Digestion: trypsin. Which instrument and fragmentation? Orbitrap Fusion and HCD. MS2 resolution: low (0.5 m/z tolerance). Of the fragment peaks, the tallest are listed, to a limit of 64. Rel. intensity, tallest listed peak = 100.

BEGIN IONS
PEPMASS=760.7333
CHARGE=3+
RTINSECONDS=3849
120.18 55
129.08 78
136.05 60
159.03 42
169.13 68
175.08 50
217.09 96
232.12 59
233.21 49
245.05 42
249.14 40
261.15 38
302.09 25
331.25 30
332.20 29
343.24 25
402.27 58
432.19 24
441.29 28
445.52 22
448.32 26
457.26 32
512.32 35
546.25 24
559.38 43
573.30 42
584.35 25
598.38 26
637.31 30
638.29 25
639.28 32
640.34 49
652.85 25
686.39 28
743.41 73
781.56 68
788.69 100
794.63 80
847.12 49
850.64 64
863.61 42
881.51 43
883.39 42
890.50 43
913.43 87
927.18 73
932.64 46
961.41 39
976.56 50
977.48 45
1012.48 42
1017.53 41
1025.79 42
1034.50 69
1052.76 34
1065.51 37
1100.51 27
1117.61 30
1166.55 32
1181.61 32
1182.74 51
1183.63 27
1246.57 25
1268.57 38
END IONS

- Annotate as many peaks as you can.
  120.18 → immonium F
136.05 → b2++
175.08 → y1+
232.12 → y2+
331.25 → y3+
402.27 → y4+
441.29 → b4+
448.32 → b9-H2O++
512.32 → b5+
573.30 → y5+
640.34 → b6+
686.39 → y6+
743.41 → y7+
890.50 → y8+
913.43 → b9+
1012.48 → b10+
1034.50 → y10+
1181.61 → y11+
1246.57 → b12+
1268.57 → y12+

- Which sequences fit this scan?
  NRGLAQGTDVSFGSFGLK(+43.01)AVGR
Assignment confidence: 0.90